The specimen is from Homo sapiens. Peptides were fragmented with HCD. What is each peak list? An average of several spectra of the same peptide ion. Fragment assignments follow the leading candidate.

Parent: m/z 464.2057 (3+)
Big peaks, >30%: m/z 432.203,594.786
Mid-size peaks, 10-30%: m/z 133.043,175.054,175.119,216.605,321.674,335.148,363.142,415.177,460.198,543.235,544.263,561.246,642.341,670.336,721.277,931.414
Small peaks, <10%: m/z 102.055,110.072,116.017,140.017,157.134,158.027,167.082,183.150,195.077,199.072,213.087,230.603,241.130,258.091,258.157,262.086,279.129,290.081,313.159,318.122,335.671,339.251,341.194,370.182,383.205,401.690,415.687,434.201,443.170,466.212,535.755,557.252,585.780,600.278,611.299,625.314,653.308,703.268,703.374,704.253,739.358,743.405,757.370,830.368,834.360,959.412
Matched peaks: y1 = 175.119, y2 = 335.148, y3 = 432.203, y3 2+ = 216.605, y4 = 561.246, y5 = 721.277, y6 = 834.360, y7 = 931.414, y7 2+ = 466.212, y8 2+ = 544.263, y9 2+ = 594.786, b3 = 460.198, b3 2+ = 230.603, b4 = 557.252, b4 2+ = 279.129, b5 = 670.336, b5 2+ = 335.671, b6 = 830.368, b6 2+ = 415.687, b7 = 959.412, y2-NH3 = 318.122, y3-NH3 = 415.177, y4-H2O = 543.235, y5-H2O = 703.268, y5-NH3 = 704.253, y9-H2O 2+ = 585.780, b3-NH3 = 443.170, b5-NH3 = 653.308, a1 = 175.054, a5 = 642.341, internal PC(+57.02) = 258.091, internal TR = 258.157, internal C(+57.02)E-CO = 262.086, internal C(+57.02)E = 290.081, E immonium = 102.055, C(cam) immonium = 133.043
Peptide candidates:
* (+42.01)-C(+57.02)TRPIC(+57.02)EPC(+57.02)R 99%
PTMs: acetylation on the N-terminus, carbamidomethylation on C1, carbamidomethylation on C6 and carbamidomethylation on C9 | Chemical formula: C54H91N19O18S3 | Order not fixed by the main ion series: none